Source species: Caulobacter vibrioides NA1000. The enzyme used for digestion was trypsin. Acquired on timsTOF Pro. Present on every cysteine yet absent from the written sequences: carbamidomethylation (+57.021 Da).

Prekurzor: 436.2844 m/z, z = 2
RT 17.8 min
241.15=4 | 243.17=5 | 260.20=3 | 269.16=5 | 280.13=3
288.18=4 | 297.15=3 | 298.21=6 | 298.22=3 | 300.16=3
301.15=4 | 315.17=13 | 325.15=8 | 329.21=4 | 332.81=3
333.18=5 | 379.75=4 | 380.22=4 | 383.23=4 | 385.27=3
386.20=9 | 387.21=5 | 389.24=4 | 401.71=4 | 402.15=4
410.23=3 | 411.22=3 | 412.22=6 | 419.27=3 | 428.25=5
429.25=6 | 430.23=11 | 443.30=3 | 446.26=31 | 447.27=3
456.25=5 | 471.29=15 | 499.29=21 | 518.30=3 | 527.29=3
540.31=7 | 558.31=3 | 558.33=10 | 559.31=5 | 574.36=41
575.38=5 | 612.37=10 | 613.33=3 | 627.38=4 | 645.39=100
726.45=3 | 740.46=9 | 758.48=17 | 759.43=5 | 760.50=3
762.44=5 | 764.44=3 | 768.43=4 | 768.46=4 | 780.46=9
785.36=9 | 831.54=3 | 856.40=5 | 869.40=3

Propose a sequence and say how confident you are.
  LLAKGEIK, almost certain

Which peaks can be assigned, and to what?
* 645.39 = y6
* 574.36 = y5
* 446.26 = y4
* 758.48 = y7
* 315.17 = int(KGE)
* 612.37 = b6
* 740.46 = y7-H2O
* 243.17 = y2-NH3
* 428.25 = y4-H2O
* 379.75 = y7^2+
* 389.24 = y3
* 627.38 = y6-H2O
* 300.16 = int(GEI)
* 260.20 = y2
* 297.15 = int(KGE-H2O)
* 298.22 = b3

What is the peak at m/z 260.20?
The peak at m/z 260.20 is the ion y2, which here means the last 2 residues (IK), charge 1+.

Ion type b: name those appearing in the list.
b3 and b6.

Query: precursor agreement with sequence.
+0.5 ppm, based on a calculated m/z of 436.2842.